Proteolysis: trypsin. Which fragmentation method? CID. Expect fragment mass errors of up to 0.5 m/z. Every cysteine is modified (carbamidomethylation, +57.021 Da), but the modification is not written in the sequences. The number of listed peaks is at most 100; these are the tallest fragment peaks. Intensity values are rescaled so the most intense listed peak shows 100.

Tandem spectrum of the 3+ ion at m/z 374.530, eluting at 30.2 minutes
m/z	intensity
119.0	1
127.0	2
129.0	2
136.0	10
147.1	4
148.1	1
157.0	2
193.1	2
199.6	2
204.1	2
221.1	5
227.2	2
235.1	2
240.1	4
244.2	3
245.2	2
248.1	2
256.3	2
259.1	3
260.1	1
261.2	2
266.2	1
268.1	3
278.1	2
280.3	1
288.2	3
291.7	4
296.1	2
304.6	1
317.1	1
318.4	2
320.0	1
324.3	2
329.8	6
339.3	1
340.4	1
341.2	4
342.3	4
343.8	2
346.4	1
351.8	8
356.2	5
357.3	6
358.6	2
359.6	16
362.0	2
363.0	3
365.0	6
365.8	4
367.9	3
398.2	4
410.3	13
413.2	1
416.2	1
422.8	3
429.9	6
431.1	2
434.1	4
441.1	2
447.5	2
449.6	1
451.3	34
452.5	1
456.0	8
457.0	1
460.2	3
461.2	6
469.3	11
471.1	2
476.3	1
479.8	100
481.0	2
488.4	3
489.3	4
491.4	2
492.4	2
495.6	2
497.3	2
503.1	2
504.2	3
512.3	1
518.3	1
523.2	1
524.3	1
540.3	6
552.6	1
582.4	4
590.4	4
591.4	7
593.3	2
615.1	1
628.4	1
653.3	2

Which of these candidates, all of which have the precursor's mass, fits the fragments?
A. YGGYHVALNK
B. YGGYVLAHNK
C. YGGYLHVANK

Result: B, YGGYVLAHNK. Series b and y, matched ions: 12 for A, 19 for B and 12 for C.

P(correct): 99%
Fragment matches:
mz,ion
479.8,y9^2
451.3,y8^2 or y4-H2O
469.3,y4
136.0,immonium Y
540.3,b5
221.1,b2
291.7,y5^2
582.4,y5
398.2,y3
147.1,y1
341.2,y6^2
244.2,y2-NH3
261.2,y2